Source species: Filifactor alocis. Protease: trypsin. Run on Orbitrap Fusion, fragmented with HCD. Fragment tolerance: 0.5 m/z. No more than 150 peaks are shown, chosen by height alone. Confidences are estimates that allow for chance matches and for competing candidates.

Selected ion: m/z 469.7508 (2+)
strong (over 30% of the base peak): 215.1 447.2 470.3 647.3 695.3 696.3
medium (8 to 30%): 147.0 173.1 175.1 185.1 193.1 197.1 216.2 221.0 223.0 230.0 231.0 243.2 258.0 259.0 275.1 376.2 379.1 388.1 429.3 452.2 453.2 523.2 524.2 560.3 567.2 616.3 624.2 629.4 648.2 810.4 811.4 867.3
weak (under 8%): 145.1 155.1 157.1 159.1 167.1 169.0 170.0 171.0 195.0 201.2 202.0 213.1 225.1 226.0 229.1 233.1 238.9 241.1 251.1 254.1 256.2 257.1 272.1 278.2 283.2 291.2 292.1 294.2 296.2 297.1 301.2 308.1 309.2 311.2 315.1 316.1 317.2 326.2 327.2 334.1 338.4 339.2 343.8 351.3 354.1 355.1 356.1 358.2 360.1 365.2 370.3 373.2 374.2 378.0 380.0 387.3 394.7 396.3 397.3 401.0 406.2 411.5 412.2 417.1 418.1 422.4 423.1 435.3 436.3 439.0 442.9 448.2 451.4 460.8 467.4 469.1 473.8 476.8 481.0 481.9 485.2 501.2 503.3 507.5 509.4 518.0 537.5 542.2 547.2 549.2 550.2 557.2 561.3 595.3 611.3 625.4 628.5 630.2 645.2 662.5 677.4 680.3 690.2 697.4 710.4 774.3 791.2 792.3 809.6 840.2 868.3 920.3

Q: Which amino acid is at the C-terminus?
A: K, that is, lysine.

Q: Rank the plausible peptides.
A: AGYSLATQK (confidence 0.99)

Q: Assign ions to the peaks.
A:
m/z 147.0: y1
m/z 257.1: y2-H2O
m/z 275.1: y2
m/z 292.1: b3
m/z 358.2: y3-H2O
m/z 376.2: y3
m/z 379.1: b4
m/z 447.2: y4
m/z 448.2: y4 M+1
m/z 460.8: prec-H2O^2
m/z 560.3: y5
m/z 561.3: y5 M+1
m/z 647.3: y6
m/z 648.2: y6 M+1
m/z 792.3: b8
m/z 810.4: y7
m/z 811.4: y7 M+1
m/z 867.3: y8
m/z 868.3: y8 M+1

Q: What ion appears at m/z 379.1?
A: The peak at m/z 379.1 is the ion b4, which here means the first 4 residues (AGYS), charge 1+.

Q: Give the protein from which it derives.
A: ParB-like N-terminal domain-containing protein (HMPREF0389_01217, D6GSY0), residues 9 to 17.

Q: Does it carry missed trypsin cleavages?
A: No.